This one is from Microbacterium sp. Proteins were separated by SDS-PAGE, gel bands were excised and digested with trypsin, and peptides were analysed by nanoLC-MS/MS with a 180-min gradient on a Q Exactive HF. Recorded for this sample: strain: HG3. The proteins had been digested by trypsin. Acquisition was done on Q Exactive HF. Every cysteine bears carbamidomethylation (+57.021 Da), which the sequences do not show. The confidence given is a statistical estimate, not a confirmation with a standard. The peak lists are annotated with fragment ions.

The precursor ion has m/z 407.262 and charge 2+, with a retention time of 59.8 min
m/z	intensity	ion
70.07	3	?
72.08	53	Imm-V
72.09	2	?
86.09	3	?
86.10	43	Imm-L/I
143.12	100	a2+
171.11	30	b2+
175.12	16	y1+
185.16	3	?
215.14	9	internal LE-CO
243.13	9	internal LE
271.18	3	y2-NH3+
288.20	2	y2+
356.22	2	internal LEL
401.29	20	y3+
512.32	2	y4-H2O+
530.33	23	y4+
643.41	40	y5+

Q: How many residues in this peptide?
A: Peptide length = 7 residues.

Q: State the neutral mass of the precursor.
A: 812.509 Da, obtained as 2 × (m/z − 1.00728).

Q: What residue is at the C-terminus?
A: Arginine [R].

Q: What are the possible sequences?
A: AVLELLR, probability 99%